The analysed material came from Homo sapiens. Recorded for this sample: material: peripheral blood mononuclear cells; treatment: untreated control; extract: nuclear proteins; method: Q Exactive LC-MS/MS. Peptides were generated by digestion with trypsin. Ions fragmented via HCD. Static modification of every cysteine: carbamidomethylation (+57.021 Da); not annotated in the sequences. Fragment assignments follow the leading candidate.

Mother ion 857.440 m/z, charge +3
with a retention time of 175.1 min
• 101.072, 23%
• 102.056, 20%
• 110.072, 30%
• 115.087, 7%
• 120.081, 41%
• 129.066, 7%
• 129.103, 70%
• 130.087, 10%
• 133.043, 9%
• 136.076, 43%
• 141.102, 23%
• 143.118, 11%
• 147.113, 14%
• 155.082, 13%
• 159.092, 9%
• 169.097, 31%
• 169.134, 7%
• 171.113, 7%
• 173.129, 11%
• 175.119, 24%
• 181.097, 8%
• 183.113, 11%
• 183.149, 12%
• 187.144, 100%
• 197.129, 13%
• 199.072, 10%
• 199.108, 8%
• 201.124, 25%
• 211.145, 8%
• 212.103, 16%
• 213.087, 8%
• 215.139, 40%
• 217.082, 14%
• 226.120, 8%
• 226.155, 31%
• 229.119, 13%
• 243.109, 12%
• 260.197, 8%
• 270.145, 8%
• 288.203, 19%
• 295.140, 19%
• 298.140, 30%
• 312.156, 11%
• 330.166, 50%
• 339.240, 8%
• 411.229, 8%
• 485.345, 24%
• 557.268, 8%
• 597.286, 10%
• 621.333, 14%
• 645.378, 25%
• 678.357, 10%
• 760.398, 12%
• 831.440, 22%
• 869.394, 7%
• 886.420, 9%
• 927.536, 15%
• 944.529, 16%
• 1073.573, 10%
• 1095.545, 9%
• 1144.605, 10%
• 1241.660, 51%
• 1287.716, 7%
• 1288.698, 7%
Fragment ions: a2 at 187.144, y1-H2O at 129.103, y11 at 1241.660, b3 at 330.166, b2 at 215.139, int(PAE) at 298.140, y5 at 645.378, y4 at 485.345, imm Q at 101.072, y7 at 831.440, imm E at 102.056, y8 at 944.529, y1 at 147.113, y11(2+) at 621.333, b2-H2O at 197.129, y6 at 760.398, b3-H2O at 312.156, y1-NH3 at 130.087, int(PAELAD) at 597.286, y10 at 1144.605, y9 at 1073.573, imm C(cam) at 133.043, int(PKL) at 339.240, y2 at 260.197, b8-H2O at 869.394
Leading candidate: TLDLSNN[+0.9840]QLSEIPAELADCPKLK, 40%; else TLDLSN[+0.9840]NQLSEIPAELADCPKLK, 25%; else TLDLSNNQ[+0.9840]LSEIPAELADCPKLK, 25%; else TLDLSNNQLSEIPAELADCPKLK via the M+1 peak, 5%
Taxon: Homo sapiens